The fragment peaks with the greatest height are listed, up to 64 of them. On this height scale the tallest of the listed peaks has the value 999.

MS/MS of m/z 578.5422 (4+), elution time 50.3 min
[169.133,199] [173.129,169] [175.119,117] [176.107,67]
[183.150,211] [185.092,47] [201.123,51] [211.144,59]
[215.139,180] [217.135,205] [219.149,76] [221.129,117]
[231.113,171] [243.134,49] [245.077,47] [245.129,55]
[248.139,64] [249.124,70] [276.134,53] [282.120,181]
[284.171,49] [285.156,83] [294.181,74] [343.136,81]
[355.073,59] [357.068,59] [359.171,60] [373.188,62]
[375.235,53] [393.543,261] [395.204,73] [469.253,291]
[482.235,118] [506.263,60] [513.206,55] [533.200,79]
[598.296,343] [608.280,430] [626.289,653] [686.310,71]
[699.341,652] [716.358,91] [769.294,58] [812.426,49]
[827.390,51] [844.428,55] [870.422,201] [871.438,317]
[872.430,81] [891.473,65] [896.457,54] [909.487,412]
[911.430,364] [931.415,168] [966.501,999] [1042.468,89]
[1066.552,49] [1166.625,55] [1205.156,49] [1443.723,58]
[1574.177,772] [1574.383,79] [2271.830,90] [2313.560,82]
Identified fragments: y10 = 966.501; b7 = 626.289; y7 = 699.341; b7-H2O = 608.280; y9 = 909.487; y6 = 598.296; y5 = 469.253; int(PI-CO) = 183.150; int(PF-CO) = 217.135; b9 = 870.422; b3 = 282.120; int(IT) = 215.139; int(FT-H2O) = 231.113; int(IS-CO) = 173.129; b5 = 482.235; int(FT-CO) = 221.129; b4 = 395.204; int(FT) = 249.124; y9-H2O = 891.473; int(FQ-CO) = 248.139; int(PFQ) = 373.188; int(PI) = 211.144; y12 = 1166.625; int(PF) = 245.129; int(FQ) = 276.134; int(IS) = 201.123; y2 = 284.171; y8 = 812.426; int(SP) = 185.092
Sequence: GSHISGSPFQFTVGPITEGGAHK
Reliability: very high
Other candidates: none in contention
Theoretical neutral mass: 2310.1393 Da | Error: +0.2 ppm | Matched intensity: 60% | Backbone bonds with an ion: 13 of 22 | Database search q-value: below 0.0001

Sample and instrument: In terms of species, the sample is from Schistosoma mansoni. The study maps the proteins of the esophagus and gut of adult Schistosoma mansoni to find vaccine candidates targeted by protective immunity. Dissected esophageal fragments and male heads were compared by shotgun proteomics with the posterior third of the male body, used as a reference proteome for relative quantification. Recorded for this sample: material: esophageal fragment; time: adult, 45 days after mouse infection. Digestion of the proteins employed trypsin.